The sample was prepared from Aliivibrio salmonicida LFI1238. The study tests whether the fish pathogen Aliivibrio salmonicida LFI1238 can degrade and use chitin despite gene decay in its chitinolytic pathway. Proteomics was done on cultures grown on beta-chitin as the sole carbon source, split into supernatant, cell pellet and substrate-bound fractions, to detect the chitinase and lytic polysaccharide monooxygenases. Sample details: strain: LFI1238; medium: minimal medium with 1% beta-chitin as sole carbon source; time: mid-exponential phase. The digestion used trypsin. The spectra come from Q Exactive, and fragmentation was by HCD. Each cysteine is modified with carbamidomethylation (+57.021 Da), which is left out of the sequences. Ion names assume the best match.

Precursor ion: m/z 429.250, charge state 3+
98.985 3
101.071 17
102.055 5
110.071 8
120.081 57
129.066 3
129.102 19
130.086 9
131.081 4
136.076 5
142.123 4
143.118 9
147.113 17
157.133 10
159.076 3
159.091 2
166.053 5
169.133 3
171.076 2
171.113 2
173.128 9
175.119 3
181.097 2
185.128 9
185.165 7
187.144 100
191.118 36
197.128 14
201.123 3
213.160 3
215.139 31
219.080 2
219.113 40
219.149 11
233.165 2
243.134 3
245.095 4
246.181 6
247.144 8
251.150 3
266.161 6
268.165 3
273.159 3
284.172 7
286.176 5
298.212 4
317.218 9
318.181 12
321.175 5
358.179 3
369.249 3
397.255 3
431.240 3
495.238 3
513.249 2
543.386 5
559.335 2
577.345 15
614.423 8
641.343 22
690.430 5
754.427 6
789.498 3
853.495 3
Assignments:
  147.113 y1
  284.172 y2
  397.255 y3
  641.343 y5
  321.175 y5^2
  754.427 y6
  853.495 y7
  215.139 b2
  286.176 b3
  129.102 y1-H2O
  130.086 y1-NH3
  266.161 y2-H2O
  577.345 y5-CH4SO
  690.430 y6-CH4SO
  789.498 y7-CH4SO
  197.128 b2-H2O
  268.165 b3-H2O
  187.144 a2
  157.133 LA-CO internal
  185.128 LA internal
  185.165 VL-CO internal
  191.118 AF-CO internal
  213.160 VL internal
  219.113 AF internal
  219.149 FV-CO internal
  245.095 PM[Oxidation] internal
  247.144 FV internal
  251.150 LH internal
  318.181 AFV internal
  358.179 LPM[Oxidation] internal
  495.238 PM[Oxidation]LH internal
  110.071 imm H
  120.081 imm F
First choice: TLAFVLPM[Oxidation]LHK 0.99
Mods: oxidation on M8
Share of listed intensity explained: 78%
Backbone bonds with an ion: 8 of 10
Source protein: ATP-dependent RNA helicase (VSAL_II0657, B6ERS7)
Location: 57-67
Organism: Aliivibrio salmonicida
Measured neutral mass: 1284.728 Da